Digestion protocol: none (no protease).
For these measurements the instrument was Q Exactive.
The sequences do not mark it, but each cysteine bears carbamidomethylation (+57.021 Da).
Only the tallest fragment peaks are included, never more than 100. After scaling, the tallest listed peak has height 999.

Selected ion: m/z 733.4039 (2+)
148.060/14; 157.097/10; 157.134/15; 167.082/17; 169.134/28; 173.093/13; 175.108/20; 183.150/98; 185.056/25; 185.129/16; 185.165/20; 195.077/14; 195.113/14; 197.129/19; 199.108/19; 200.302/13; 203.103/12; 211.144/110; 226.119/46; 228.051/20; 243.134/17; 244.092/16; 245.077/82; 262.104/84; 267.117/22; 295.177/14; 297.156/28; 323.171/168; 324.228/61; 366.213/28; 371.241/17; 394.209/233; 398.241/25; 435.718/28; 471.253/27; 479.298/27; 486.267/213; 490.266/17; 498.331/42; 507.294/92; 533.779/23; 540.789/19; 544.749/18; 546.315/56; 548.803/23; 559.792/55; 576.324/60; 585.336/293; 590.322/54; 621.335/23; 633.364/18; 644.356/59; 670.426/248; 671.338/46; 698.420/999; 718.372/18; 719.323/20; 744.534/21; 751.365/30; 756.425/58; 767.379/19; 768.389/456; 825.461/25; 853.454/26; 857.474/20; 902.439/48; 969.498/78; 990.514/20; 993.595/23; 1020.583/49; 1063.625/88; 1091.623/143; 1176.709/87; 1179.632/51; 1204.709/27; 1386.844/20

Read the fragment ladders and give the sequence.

Given a precursor m/z of 733.4039 and a charge of 2+, the neutral mass equals 1464.793 Da.

y-ion ladder, read starting at the C-terminus, from H2O plus a proton (19.018):
y1 148.060: +129.042 = E
y2 262.104: +114.044 = N
y 671.338: +409.234 = a gap of unknown composition
y 768.389: +97.051 = P
Delta (MH+ - last y): 697.41 = a gap of unknown composition

Reading from the N-terminal end, the b series starts at a proton (1.007):
b 371.241: +370.234 = a gap of unknown composition
b 486.267: +115.026 = D
b 585.336: +99.069 = V
b 698.420: +113.084 = L/I
b 1020.583: +322.163 = a gap of unknown composition
b 1091.623: +71.040 = A
b 1204.709: +113.086 = L/I
From the final b ion to the full peptide (MH+, water subtracted): 243.08 = maybe D + Q, or E + N, or G + W; order not shown

The complement of y 671.338 lies 225.11 from b 1020.583: maybe P + Q; order not shown

Sequence with mass gaps: (370.234 Da)DVLP(225.11 Da)ALNE. L is written for L/I.

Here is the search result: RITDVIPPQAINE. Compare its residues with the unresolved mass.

RIT weighs 370.233, for the gap of 370.234.
PQ weighs 225.111, for the gap of 225.11.
The whole peptide comes to 1464.794 Da, against 1464.793 measured.

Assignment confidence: very high
Marked peaks: 148.060 -> y(1) | 157.134 -> int AI-CO | 183.150 -> int IP-CO | 185.129 -> int AI | 195.113 -> int PP | 211.144 -> int IP | 226.119 -> int PQ | 244.092 -> y(2)-H2O | 245.077 -> y(2)-NH3 | 262.104 -> y(2) | 297.156 -> int PQA | 323.171 -> int PPQ | 371.241 -> b(3) | 394.209 -> int PPQA | 398.241 -> b(7) 2+ | 486.267 -> b(4) | 507.294 -> int PPQAI | 546.315 -> b(10) 2+ | 585.336 -> b(5) | 621.335 -> int PPQAIN | 670.426 -> a(6) | 671.338 -> y(6) | 698.420 -> b(6) | 751.365 -> y(7)-NH3 | 768.389 -> y(7) | 1020.583 -> b(9) | 1063.625 -> a(10) | 1091.623 -> b(10) | 1176.709 -> a(11) | 1204.709 -> b(11)